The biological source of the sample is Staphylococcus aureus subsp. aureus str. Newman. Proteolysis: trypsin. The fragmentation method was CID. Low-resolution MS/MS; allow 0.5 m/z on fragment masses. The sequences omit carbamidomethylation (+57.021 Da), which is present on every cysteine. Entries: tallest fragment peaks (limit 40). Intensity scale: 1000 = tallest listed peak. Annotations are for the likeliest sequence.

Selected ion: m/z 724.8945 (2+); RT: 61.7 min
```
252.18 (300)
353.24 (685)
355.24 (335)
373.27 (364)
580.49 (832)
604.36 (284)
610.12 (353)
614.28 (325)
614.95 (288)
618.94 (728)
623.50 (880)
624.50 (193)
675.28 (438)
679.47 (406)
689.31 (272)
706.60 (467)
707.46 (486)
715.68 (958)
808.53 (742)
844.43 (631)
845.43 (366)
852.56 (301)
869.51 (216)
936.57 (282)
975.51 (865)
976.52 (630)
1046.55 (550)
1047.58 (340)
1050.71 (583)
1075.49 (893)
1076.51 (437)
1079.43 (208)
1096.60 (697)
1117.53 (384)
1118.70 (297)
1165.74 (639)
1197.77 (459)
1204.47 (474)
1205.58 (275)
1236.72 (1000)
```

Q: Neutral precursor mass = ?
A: Take the m/z, subtract 1.00728, multiply what remains by 2, and you get 1447.774 Da.

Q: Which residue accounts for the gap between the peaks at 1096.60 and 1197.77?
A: The peaks are 101.17 apart, matching threonine (T) with residue mass 101.05.

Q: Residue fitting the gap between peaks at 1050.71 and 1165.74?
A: The gap amounts to 115.03; the matching residue is aspartate (D) at residue mass 115.03.

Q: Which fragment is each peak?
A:
y(2): 252.18
y(3): 353.24
y(5): 580.49
y(11)(2+): 618.94
y(6): 679.47
parent-H2O(2+): 715.68
y(7): 808.53
b(8): 869.51
y(8): 936.57
y(9): 1050.71
b(10)-NH3: 1079.43
b(10): 1096.60
y(10): 1165.74
b(11): 1197.77
y(11): 1236.72

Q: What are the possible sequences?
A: VLADNQEVNLTPK[+8.0142], 0.99

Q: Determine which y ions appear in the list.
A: y2, y3, y5, y6, y7, y8, y9, y10 and y11.